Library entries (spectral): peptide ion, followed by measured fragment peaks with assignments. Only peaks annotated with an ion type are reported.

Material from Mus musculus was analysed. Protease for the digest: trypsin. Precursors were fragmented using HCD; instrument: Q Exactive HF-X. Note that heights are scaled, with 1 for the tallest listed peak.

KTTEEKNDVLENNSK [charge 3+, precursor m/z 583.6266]
129.102:1.00 (y1-H2O+)|130.086:0.13 (y1-NH3+)|147.113:0.15 (y1+)|213.124:0.11 (b2-NH3+)|230.150:0.06 (b2+)|
234.146:0.10 (y2+)|348.188:0.06 (y3+)|360.142:0.04 (TEE internal)|462.230:0.15 (y4+)|465.216:0.07 (b8-NH3++)|
473.729:0.11 (b8++)|591.275:0.30 (y5+)|687.319:0.06 (y6-NH3+)|704.354:0.59 (y6+)|803.425:0.15 (y7+)|
810.887:0.13 (y14++)|918.450:0.13 (y8+)|928.429:0.03 (b8-H2O+)|946.448:0.03 (b8+)|1028.482:0.03 (b9-NH3+)|
1032.488:0.10 (y9+)
Chance of being right: 0.99

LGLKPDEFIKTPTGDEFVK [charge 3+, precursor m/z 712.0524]
147.113:0.33 (y1+)|171.113:0.11 (b2+)|342.130:0.09 (PDE internal)|371.158:0.09 (PTGD internal)|393.248:0.07 (y3+)|
446.725:0.17 (y8++)|488.242:0.10 (y9-H2O++)|500.201:0.06 (PTGDE internal)|522.295:0.13 (y4+)|602.281:0.17 (PDEFI internal)|
621.857:0.17 (b11++)|647.268:0.11 (PTGDEF internal)|694.343:0.15 (y6+)|753.421:0.14 (b7+)|795.396:0.22 (y7+)|
861.935:0.21 (y15++)|892.441:1.00 (y8+)|900.485:0.34 (b8+)|993.488:0.41 (y9+)|1013.569:0.41 (b9+)|
1121.578:0.21 (y10+)|1141.662:0.08 (b10+)
Chance of being right: 0.99

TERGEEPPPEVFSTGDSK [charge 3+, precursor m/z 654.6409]
234.145:0.25 (y2+)|391.176:0.24 (b7-H2O++)|400.182:0.85 (b7++)|448.708:0.47 (b8++)|582.285:0.39 (y11++)|
594.273:0.41 (y6+)|702.304:1.00 (b6+)|741.340:0.46 (y7+)|799.358:0.45 (b7+)|807.377:0.37 (b15++)|
807.879:0.42 (b15++ isotope)|840.409:0.24 (y8+)|969.452:0.13 (y9+)|1066.505:0.62 (y10+)|1122.502:0.20 (b10+)|
1163.562:0.15 (y11+)|1221.577:0.04 (b11+)
Chance of being right: 0.99

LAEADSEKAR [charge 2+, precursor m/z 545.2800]
84.045:0.06 (E-H2O immonium)|84.081:1.00 (K-NH3 immonium)|86.097:0.33 (L/I immonium)|88.040:0.03 (D immonium)|112.087:0.23 (R-NH3 immonium)|
157.134:0.30 (a2+)|175.119:0.86 (y1+)|185.129:0.30 (b2+)|444.217:0.13 (y8-H2O++)|488.739:0.19 (y9++)|
705.349:0.13 (y6+)|776.392:0.20 (y7+)|905.433:0.15 (y8+)|976.460:0.11 (y9+)
Chance of being right: 0.98

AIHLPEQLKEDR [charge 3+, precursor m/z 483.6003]
110.072:1.00 (H immonium)|157.134:0.69 (a2+)|175.119:0.85 (y1+)|290.146:0.21 (y2+)|304.177:0.19 (b3-H2O+)|
322.187:0.48 (b3+)|355.162:0.17 (PEQ internal)|422.226:0.66 (y10+++)|507.765:0.82 (y8++)|547.284:0.36 (y4+)|
564.307:0.28 (y9++)|660.369:0.27 (y5+)|788.423:0.14 (y6+)|917.465:0.13 (y7+)|1014.520:0.50 (y8+)
Chance of being right: 0.99